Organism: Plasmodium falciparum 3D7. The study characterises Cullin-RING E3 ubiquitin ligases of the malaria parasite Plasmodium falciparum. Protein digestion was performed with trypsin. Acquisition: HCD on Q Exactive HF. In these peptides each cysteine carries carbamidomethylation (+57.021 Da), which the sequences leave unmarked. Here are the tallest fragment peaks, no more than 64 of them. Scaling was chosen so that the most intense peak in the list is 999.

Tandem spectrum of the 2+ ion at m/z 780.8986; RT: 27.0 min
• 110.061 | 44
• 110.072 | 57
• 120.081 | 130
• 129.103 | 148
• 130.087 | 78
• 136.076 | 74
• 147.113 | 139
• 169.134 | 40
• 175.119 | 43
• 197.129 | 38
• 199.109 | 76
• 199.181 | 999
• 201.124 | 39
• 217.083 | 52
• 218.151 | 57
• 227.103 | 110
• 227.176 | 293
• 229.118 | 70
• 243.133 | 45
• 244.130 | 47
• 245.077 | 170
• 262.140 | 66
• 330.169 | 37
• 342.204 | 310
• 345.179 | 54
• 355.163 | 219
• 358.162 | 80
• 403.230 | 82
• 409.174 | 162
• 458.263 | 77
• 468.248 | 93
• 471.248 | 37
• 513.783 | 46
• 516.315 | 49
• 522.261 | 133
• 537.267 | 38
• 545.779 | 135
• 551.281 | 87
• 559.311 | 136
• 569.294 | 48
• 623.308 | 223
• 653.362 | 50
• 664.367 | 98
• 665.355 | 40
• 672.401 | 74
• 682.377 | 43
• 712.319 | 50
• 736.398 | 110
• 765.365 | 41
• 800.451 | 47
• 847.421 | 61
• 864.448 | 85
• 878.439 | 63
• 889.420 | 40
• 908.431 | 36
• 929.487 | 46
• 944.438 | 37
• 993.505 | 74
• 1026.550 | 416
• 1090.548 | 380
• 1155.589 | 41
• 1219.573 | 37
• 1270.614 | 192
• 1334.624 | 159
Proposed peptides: {"LIDEPEQLTLM[Oxidation]DK": 0.99}
Explained intensity: 80%
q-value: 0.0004
Protein: Glutamic acid-rich protein GARP (PF3D7_0113000, Q9U0N1)
Position in protein: 485-497
Observed mass: 1559.783 Da
Order not shown by the fragments: none
Annotation:
- 147.113: y1
- 262.140: y2
- 409.174: y3
- 522.261: y4
- 623.308: y5
- 736.398: y6
- 864.448: y7
- 993.505: y8
- 1090.548: y9
- 545.779: y9++
- 1219.573: y10
- 1334.624: y11
- 227.176: b2
- 342.204: b3
- 471.248: b4
- 129.103: y1-H2O
- 130.087: y1-NH3
- 244.130: y2-H2O
- 345.179: y3-CH4SO
- 458.263: y4-CH4SO
- 559.311: y5-CH4SO
- 800.451: y7-CH4SO
- 847.421: y7-NH3
- 1026.550: y9-CH4SO
- 537.267: y9-NH3++
- 1155.589: y10-CH4SO
- 1270.614: y11-CH4SO
- 199.181: a2
- 199.109: internal EP-CO
- 201.124: internal ID-CO
- 217.083: internal DE-CO
- 227.103: internal EP
- 229.118: internal ID
- 245.077: internal DE
- 355.163: internal PEQ
- 358.162: internal IDE
- 468.248: internal PEQL
- 569.294: internal PEQLT
- 682.377: internal PEQLTL